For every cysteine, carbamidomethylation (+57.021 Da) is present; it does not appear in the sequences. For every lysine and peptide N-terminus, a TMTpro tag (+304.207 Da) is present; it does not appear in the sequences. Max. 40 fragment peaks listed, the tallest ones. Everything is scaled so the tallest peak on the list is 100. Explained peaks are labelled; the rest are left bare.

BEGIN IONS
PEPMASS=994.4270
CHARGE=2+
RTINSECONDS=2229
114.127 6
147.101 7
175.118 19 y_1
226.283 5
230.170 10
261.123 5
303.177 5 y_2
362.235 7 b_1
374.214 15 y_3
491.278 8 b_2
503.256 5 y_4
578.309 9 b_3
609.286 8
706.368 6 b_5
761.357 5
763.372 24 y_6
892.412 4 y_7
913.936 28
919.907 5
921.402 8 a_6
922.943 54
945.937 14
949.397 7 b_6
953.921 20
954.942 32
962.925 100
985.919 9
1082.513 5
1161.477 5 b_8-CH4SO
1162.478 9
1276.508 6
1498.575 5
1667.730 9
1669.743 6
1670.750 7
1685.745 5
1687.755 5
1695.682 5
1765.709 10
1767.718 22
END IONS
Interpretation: GESAGY[+79.9663]M[+15.9949]EPYEAQR (99%)
Mods: phosphorylation on Y6 and oxidation on M7; Elemental formula: C75[13C]7H124N19[15N]2O32PS; Monoisotopic mass: 1986.8355 Da; Error: +2.0 ppm; Matched intensity: 23%; Backbone bonds with an ion: 11 of 13; Protein: SH2 domain-containing adapter protein B (SHB, Q15464); Position in protein: 263-276; Protein's organism: Homo sapiens; Observed mass: 1986.839 Da; Order not fixed by the main ion series: A4-G5, P9-Y10

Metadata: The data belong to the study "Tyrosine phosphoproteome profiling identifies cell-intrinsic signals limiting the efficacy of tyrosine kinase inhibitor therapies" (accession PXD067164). Origin (species): Homo sapiens. The sample: material: cultured cancer cells; medium: RPMI-1640 with 10% FBS; extract: phosphotyrosine peptide immunoprecipitation then Fe-NTA enrichment. The digest was prepared with trypsin. Fragmentation was carried out by HCD, with Orbitrap Exploris 480 as the instrument.